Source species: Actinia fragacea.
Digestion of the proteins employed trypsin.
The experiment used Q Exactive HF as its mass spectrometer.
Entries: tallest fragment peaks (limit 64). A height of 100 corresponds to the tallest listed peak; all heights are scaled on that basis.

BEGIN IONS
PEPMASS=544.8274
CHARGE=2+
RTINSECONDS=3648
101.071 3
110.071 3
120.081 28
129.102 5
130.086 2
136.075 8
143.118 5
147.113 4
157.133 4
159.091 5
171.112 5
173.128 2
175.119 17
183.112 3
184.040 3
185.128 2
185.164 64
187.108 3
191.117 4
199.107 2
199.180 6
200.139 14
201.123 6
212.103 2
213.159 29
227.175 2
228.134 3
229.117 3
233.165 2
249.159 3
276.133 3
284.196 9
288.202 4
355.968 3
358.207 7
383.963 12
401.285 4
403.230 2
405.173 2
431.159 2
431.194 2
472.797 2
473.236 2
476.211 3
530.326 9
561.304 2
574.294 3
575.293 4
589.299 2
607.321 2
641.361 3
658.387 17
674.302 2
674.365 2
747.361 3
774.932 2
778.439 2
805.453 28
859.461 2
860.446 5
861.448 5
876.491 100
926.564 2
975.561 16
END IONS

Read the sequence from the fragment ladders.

Precursor m/z = 544.8274, charge = 2+, neutral mass = 1087.640 Da.

The y ladder begins at 19.018 (water plus a proton) and is read from the C-terminus:
y1 175.119: +156.101 = R
y2 288.202: +113.083 = L/I
y3 401.285: +113.083 = L/I
y4 530.326: +129.041 = E
y5 658.387: +128.061 = Q
y6 805.453: +147.066 = F
y7 876.491: +71.038 = A
y8 975.561: +99.070 = V
Gap from the last y ion to MH+: 113.09 = L/I

Series: b; read from: N-terminus; start: a proton (1.007):
b2 213.159: +212.152 = a gap consistent with L/I + V
b3 284.196: +71.037 = A

Assigned peptide IVAFQELIR, theoretical mass 1087.639 Da. The steps do not tell L from I, so the letters chosen there are not shown by the ladders.

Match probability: 99%
Annotated peaks: Imm-Q = 101.07 | Imm-F = 120.08 | internal VA-28 = 143.12 | internal VA = 171.11 | y1 = 175.12 | a2 = 185.16 | internal LI-28 = 199.18 | b2 = 213.16 | internal LI = 227.18 | internal FQ = 276.13 | b3 = 284.20 | y2 = 288.20 | y3 = 401.29 | y6^2 = 403.23 | internal FQE = 405.17 | internal AFQE = 476.21 | y4 = 530.33 | y5-17 = 641.36 | y5 = 658.39 | y6 = 805.45 | y7-17 = 859.46 | y7 = 876.49 | y8 = 975.56